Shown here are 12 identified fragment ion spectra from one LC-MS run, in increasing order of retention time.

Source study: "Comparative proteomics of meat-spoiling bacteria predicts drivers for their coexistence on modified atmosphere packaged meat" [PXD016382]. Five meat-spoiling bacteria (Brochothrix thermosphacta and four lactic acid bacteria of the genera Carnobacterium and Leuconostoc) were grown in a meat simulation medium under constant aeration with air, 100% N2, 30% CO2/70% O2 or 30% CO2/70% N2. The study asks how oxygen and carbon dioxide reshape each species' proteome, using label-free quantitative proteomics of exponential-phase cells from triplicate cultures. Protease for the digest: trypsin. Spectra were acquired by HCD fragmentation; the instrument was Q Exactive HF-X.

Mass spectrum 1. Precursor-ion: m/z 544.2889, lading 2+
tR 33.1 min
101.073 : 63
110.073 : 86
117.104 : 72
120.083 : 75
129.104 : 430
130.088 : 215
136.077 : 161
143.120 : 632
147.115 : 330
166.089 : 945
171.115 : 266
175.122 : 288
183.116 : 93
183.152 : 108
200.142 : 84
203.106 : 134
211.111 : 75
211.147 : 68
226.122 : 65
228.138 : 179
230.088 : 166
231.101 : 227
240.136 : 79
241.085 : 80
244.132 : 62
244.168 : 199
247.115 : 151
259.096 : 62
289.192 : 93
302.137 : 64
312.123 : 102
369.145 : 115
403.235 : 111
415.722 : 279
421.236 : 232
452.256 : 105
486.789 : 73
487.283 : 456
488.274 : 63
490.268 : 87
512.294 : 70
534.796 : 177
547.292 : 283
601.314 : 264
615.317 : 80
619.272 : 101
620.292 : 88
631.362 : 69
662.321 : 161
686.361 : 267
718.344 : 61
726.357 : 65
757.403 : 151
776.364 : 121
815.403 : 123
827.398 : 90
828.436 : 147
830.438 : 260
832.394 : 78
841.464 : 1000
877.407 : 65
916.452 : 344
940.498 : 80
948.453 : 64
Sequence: AVTEAYYAAK isolated at M+1 (confidence 0.90)
Explained intensity: 30%
Bond coverage: 7 of 9
Matched peaks:
  147.115 y1
  289.192 y3
  452.256 y4
  615.317 y5
  686.361 y6
  815.403 y7
  916.452 y8
  171.115 b2
  129.104 y1-H2O
  130.088 y1-NH3
  200.142 y2-H2O
  143.120 a2
  244.168 a3
  302.137 internal TEA
  136.077 immonium Y
Probable second peptide in the scan: VQDKIVATNDGSLDR, 3+, precursor 544.29. Ions: y1 175.122, b2 228.138, y3 403.235, y4 490.268, y5 547.292, y6 662.321, y7 776.364, y8 877.407, y9 948.453

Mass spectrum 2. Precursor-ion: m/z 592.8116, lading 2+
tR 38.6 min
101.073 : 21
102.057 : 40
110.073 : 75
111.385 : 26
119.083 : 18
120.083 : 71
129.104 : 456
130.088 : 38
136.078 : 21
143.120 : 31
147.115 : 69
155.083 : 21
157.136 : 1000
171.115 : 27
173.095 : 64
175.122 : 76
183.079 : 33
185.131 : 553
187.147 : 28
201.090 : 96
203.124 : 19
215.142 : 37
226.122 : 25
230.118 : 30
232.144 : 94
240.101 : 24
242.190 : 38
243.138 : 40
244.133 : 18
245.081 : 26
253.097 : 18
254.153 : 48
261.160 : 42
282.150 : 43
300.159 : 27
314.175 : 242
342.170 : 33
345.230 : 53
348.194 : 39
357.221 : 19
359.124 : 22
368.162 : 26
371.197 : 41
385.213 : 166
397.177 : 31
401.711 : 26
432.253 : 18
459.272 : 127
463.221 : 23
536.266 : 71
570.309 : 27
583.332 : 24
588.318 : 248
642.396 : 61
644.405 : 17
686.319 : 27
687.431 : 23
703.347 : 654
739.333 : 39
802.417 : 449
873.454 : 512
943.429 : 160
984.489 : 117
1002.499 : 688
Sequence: LKGFFEDSNK (confidence 0.90)
Mass error: +18.0 ppm
Explained intensity: 15%
Bond coverage: 7 of 9
Matched peaks:
  147.115 y1
  261.160 y2
  348.194 y3
  463.221 y4
  739.333 y6
  943.429 y8
  536.266 y9++
  242.190 b2
  129.104 y1-H2O
  130.088 y1-NH3
  244.133 y2-NH3
  102.057 immonium E
  120.083 immonium F

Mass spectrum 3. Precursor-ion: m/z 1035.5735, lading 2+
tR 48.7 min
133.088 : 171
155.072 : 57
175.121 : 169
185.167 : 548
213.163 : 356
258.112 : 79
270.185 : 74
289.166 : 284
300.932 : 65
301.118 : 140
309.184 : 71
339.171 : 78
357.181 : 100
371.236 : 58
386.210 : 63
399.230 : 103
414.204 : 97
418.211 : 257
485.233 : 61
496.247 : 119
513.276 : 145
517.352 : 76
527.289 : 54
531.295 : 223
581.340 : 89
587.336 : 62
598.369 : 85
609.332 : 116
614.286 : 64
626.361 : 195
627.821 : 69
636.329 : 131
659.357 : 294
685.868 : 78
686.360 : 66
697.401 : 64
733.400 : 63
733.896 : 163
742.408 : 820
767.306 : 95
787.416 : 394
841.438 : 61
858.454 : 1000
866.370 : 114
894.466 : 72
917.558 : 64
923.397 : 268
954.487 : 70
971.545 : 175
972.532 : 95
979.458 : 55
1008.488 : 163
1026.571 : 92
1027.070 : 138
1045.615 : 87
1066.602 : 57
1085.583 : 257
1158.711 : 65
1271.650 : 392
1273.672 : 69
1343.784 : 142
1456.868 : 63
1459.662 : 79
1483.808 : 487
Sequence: EQVEQLGQLQSDVVTLKR (confidence 0.90)
Mass error: +10.0 ppm
Explained intensity: 12%
Bond coverage: 9 of 17
Matched peaks:
  175.121 y1
  517.352 y4
  917.558 y8
  1045.615 y9
  1158.711 y10
  1343.784 y12
  1456.868 y13
  258.112 b2
  357.181 b3
  614.286 b5
  339.171 b3-H2O
  1026.571 precursor-H2O++
  1027.070 precursor-NH3++

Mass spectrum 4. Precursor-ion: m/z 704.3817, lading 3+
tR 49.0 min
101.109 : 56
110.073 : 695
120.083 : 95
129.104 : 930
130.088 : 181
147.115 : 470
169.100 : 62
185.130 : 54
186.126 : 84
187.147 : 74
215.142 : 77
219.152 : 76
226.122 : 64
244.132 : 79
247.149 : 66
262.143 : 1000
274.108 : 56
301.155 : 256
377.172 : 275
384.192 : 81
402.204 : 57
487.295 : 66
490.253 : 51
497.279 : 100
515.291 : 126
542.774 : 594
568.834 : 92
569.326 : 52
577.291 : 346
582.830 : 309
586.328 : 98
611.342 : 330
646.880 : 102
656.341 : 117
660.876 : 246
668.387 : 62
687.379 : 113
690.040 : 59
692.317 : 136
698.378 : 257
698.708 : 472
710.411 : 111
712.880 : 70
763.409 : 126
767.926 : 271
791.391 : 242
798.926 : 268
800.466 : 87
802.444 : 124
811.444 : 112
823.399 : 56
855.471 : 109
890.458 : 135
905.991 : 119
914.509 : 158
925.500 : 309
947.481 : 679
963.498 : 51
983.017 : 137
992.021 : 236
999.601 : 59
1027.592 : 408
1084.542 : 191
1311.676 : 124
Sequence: KGDTIATIGGLHGVVDSIDDK (confidence 0.99)
Mass error: +15.5 ppm
Explained intensity: 94%
Bond coverage: 19 of 20
Matched peaks:
  147.115 y1
  262.143 y2
  377.172 y3
  490.253 y4
  577.291 y5
  692.317 y6
  791.391 y7
  890.458 y8
  947.481 y9
  1084.542 y10
  542.774 y10++
  1311.676 y13
  656.341 y13++
  712.880 y14++
  763.409 y15++
  798.926 y16++
  855.471 y17++
  905.991 y18++
  992.021 y20++
  186.126 b2
  301.155 b3
  402.204 b4
  515.291 b5
  586.328 b6
  687.379 b7
  800.466 b8
  914.509 b10
  1027.592 b11
  582.830 b12++
  611.342 b13++
  660.876 b14++
  710.411 b15++
  767.926 b16++
  811.444 b17++
  925.500 b19++
  983.017 b20++
  129.104 y1-H2O
  130.088 y1-NH3
  244.132 y2-H2O
  169.100 b2-NH3
  384.192 b4-H2O
  497.279 b5-H2O
  802.444 b17-H2O++
  101.109 a1
  487.295 a5
  999.601 a11
  698.378 precursor-H2O+++
  698.708 precursor-NH3+++
  185.130 internal IA
  187.147 internal TI-CO
  215.142 internal TI
  274.108 internal GDT
  110.073 immonium H

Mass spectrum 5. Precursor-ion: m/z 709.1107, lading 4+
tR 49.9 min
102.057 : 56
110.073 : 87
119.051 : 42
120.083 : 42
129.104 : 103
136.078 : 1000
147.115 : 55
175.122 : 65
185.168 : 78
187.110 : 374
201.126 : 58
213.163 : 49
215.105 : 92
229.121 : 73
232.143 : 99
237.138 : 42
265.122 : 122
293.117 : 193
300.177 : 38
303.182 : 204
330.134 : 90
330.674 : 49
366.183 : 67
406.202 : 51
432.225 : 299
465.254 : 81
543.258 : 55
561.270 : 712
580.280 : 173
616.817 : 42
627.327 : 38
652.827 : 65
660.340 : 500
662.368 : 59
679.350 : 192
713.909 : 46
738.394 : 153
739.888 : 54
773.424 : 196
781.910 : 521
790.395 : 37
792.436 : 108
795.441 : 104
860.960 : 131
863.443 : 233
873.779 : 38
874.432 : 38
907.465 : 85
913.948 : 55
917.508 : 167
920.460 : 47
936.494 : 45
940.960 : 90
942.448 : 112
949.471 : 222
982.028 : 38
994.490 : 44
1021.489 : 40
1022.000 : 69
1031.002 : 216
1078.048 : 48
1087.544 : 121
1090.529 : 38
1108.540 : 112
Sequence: DVDIHVIDSNYSSRPQAYLVEEAGR (confidence 0.99)
Mass error: +16.2 ppm
Explained intensity: 82%
Bond coverage: 19 of 24
Matched peaks:
  175.122 y1
  232.143 y2
  303.182 y3
  432.225 y4
  561.270 y5
  660.340 y6
  330.674 y6++
  773.424 y7
  936.494 y8
  738.394 y13++
  781.910 y14++
  863.443 y15++
  920.460 y16++
  1021.489 y18++
  1078.048 y19++
  873.779 y23+++
  215.105 b2
  330.134 b3
  580.280 b5
  679.350 b6
  792.436 b7
  907.465 b8
  994.490 b9
  1108.540 b10
  913.948 b16++
  949.471 b17++
  1031.002 b18++
  1087.544 b19++
  543.258 y5-H2O
  1090.529 b10-H2O
  940.960 b17-NH3++
  1022.000 b18-H2O++
  187.110 a2
  185.168 internal VI-CO
  201.126 internal DI-CO
  213.163 internal VI
  229.121 internal DI
  237.138 internal HV
  366.183 internal DIH
  465.254 internal VDIH
  102.057 immonium E
  110.073 immonium H
  136.078 immonium Y

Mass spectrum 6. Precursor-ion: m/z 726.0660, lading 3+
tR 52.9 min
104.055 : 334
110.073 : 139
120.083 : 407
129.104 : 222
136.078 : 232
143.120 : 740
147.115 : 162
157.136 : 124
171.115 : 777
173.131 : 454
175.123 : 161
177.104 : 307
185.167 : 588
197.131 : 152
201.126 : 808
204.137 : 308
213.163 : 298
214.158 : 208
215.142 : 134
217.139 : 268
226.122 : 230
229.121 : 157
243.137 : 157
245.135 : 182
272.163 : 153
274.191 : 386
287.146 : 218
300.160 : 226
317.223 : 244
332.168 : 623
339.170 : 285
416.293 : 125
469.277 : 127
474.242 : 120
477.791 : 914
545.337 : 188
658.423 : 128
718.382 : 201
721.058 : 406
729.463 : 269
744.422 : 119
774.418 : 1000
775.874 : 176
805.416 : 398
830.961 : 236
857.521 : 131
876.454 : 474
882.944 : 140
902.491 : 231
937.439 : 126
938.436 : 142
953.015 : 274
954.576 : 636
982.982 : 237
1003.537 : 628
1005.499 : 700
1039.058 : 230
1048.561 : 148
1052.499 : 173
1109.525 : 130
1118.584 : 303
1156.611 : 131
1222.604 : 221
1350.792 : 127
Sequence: VATTGQMHGPELPQAIEVLGK (confidence 0.99)
Mass error: +18.5 ppm
Explained intensity: 39%
Bond coverage: 16 of 20
Matched peaks:
  147.115 y1
  204.137 y2
  317.223 y3
  416.293 y4
  545.337 y5
  658.423 y6
  729.463 y7
  857.521 y8
  954.576 y9
  477.791 y9++
  1350.792 y13
  744.422 y14++
  902.491 y17++
  953.015 y18++
  1003.537 y19++
  1039.058 y20++
  171.115 b2
  272.163 b3
  1109.525 b11
  1222.604 b12
  129.104 y1-H2O
  469.277 y9-NH3++
  143.120 a2
  104.055 immonium M
  110.073 immonium H
Probable second peptide in the scan: SLMIEASSIEDVR, 2+, precursor 725.38. Ions: y1 175.123, b2 201.126, y2 274.191, b3 332.168, y6 718.382, y7 805.416, y8 876.454, y9 1005.499, y10 1118.584

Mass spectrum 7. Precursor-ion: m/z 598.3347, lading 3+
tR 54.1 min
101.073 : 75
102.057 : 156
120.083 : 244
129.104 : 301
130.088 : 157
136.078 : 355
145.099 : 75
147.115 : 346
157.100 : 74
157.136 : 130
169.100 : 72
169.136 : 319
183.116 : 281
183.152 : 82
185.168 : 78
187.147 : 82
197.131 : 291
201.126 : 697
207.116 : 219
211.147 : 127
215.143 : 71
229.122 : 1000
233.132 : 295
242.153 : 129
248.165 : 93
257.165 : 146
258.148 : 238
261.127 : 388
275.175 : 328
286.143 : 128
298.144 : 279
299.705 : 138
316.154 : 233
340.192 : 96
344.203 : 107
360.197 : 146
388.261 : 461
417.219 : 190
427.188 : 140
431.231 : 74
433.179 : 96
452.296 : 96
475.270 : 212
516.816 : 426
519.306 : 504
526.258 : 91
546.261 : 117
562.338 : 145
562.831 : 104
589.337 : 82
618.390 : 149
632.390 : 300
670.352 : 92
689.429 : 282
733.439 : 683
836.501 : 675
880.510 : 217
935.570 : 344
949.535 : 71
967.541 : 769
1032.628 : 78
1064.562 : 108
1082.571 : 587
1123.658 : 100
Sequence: GDLGVEVPAEEVPIIQK (confidence 0.90)
Mass error: +11.4 ppm
Explained intensity: 18%
Bond coverage: 6 of 16
Matched peaks:
  147.115 y1
  275.175 y2
  388.261 y3
  299.705 y5++
  1123.658 y10
  286.143 b3
  670.352 b7
  129.104 y1-H2O
  130.088 y1-NH3
  257.165 y2-H2O
  258.148 a3
  101.073 immonium Q
  102.057 immonium E

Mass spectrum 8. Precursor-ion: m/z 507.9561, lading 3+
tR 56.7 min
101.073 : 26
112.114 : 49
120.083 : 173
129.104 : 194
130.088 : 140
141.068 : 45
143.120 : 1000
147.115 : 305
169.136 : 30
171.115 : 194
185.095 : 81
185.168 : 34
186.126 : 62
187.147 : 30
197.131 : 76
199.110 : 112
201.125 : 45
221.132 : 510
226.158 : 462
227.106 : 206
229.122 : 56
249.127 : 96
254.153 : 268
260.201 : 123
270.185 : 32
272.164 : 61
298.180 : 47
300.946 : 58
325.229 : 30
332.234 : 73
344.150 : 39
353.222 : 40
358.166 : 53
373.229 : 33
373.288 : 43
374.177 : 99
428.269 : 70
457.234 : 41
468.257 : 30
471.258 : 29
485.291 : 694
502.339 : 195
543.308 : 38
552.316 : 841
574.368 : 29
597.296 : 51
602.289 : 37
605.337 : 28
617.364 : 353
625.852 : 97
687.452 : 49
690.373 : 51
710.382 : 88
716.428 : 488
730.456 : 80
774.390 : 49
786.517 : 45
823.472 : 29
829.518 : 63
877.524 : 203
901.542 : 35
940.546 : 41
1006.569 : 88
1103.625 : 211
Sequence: GITFPEFIDGIGKK (confidence 0.99)
Mass error: +14.8 ppm
Explained intensity: 64%
Bond coverage: 10 of 13
Matched peaks:
  147.115 y1
  332.234 y3
  502.339 y5
  617.364 y6
  730.456 y7
  877.524 y8
  1006.569 y9
  1103.625 y10
  552.316 y10++
  625.852 y11++
  171.115 b2
  272.164 b3
  129.104 y1-H2O
  130.088 y1-NH3
  543.308 y10-H2O++
  254.153 b3-H2O
  774.390 b7-H2O
  143.120 a2
  186.126 internal GK
  199.110 internal PE-CO
  201.125 internal ID-CO
  221.132 internal TF-CO
  227.106 internal PE
  229.122 internal ID
  249.127 internal TF
  374.177 internal FPE
  602.289 internal PEFID
  120.083 immonium F

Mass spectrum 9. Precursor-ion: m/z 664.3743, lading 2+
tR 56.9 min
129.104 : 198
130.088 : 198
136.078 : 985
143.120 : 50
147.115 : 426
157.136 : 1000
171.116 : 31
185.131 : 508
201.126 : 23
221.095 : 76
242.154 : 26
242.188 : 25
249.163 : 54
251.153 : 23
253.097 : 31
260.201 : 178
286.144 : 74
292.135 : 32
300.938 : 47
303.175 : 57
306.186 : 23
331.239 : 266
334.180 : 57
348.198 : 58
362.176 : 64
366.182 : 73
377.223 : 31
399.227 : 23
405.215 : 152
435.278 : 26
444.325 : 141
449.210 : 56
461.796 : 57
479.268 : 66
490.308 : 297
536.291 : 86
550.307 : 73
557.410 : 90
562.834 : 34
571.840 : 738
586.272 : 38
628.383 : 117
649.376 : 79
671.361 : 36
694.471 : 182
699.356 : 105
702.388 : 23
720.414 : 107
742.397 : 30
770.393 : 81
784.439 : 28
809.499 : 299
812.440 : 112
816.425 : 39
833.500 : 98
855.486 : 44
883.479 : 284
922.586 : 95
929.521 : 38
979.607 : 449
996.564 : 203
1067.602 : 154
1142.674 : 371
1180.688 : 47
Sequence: GLDILNALQNEK (confidence 0.90)
Mass error: +14.8 ppm
Explained intensity: 12%
Bond coverage: 6 of 11
Matched peaks:
  147.115 y1
  702.388 y6
  816.425 y7
  929.521 y8
  171.116 b2
  286.144 b3
  399.227 b4
  129.104 y1-H2O
  130.088 y1-NH3
  143.120 a2

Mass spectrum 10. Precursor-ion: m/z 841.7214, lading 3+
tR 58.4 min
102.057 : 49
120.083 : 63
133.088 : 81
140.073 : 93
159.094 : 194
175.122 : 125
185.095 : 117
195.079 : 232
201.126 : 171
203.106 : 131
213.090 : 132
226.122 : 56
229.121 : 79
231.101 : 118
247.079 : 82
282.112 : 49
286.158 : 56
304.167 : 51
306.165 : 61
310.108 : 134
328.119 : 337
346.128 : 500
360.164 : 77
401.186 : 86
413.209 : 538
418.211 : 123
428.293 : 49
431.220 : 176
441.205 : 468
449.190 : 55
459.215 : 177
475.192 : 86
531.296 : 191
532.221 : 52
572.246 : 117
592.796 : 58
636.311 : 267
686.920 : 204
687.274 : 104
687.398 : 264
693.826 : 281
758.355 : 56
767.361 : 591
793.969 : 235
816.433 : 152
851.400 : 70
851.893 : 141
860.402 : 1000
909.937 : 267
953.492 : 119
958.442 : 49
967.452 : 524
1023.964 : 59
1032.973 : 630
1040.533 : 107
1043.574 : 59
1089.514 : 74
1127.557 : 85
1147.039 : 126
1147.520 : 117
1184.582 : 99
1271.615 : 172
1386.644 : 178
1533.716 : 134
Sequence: ETDIMDVWFDSGSSHEGVLNER (confidence 0.99)
Mass error: +16.0 ppm
Explained intensity: 79%
Bond coverage: 18 of 21
Matched peaks:
  175.122 y1
  304.167 y2
  418.211 y3
  531.296 y4
  816.433 y7
  953.492 y8
  1040.533 y9
  1127.557 y10
  1184.582 y11
  592.796 y11++
  1271.615 y12
  636.311 y12++
  1386.644 y13
  693.826 y13++
  1533.716 y14
  767.361 y14++
  860.402 y15++
  909.937 y16++
  967.452 y17++
  1032.973 y18++
  1089.514 y19++
  1147.039 y20++
  231.101 b2
  346.128 b3
  459.215 b4
  286.158 y2-H2O
  401.186 y3-NH3
  758.355 y14-H2O++
  851.400 y15-H2O++
  851.893 y15-NH3++
  958.442 y17-H2O++
  1023.964 y18-H2O++
  213.090 b2-H2O
  328.119 b3-H2O
  441.205 b4-H2O
  572.246 b5-H2O
  687.274 b6-H2O
  102.057 a1
  203.106 a2
  431.220 a4
  201.126 internal DI-CO
  229.121 internal DI
  247.079 internal MD
  360.164 internal DIM
  449.190 internal WFD
  475.192 internal DIMD
  120.083 immonium F
  159.094 immonium W

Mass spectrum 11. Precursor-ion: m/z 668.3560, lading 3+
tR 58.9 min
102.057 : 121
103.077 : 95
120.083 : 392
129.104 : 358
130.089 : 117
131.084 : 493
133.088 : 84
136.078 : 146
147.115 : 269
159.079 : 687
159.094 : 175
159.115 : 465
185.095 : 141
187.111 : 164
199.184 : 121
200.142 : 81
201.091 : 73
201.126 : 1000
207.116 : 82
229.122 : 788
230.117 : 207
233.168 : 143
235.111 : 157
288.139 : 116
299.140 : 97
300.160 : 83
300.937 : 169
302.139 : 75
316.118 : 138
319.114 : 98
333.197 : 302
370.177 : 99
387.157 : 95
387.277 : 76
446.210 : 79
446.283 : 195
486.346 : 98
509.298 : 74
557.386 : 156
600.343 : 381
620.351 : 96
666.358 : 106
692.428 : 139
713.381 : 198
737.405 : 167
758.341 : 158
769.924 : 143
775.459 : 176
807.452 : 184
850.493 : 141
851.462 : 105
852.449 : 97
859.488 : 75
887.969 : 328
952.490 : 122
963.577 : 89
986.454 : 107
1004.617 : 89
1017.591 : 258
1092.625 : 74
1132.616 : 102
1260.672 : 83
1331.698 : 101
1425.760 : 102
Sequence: VEADEAKQDPLDFVLWK (confidence 0.90)
Mass error: +20.7 ppm
Explained intensity: 46%
Bond coverage: 11 of 16
Matched peaks:
  147.115 y1
  333.197 y2
  446.283 y3
  692.428 y5
  807.452 y6
  1017.591 y8
  509.298 y8++
  1132.616 y9
  1260.672 y10
  852.449 y14++
  887.969 y15++
  952.490 y16++
  229.122 b2
  300.160 b3
  986.454 b9
  129.104 y1-H2O
  130.089 y1-NH3
  201.126 a2
  316.118 internal EAD
  387.157 internal ADEA
  102.057 immonium E
  120.083 immonium F
  159.094 immonium W

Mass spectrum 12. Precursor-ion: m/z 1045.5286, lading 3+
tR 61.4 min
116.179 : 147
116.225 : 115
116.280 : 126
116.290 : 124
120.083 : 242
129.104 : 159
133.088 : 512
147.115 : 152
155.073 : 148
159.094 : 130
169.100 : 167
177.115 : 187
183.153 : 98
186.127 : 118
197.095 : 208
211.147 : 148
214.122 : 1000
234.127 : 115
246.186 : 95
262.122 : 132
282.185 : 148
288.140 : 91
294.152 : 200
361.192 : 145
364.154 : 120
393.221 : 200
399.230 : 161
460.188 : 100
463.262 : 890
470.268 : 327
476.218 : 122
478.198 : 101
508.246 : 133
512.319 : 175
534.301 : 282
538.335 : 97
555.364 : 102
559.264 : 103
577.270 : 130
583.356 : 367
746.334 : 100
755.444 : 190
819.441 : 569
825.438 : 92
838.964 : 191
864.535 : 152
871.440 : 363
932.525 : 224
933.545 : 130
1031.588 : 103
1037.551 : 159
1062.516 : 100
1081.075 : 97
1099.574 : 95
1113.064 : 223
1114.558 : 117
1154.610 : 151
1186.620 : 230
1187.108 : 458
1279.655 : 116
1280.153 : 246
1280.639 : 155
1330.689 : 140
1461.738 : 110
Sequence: VNFDTWFSEQTLYDDNKVLPTLDVM(ox)K (confidence 0.90)
Mass error: +21.9 ppm
Explained intensity: 44%
Bond coverage: 13 of 25
Matched peaks:
  147.115 y1
  294.152 y2
  393.221 y3
  508.246 y4
  819.441 y7
  932.525 y8
  1031.588 y9
  1113.064 y19++
  1186.620 y20++
  1279.655 y21++
  214.122 b2
  361.192 b3
  476.218 b4
  577.270 b5
  129.104 y1-H2O
  755.444 y7-CH4SO
  1081.075 y19-CH4SO++
  1154.610 y20-CH4SO++
  197.095 b2-NH3
  559.264 b5-H2O
  746.334 b6-NH3
  186.127 a2
  364.154 internal FDT
  478.198 internal NFDT
  120.083 immonium F
  159.094 immonium W
  1280.153 y21++ M+1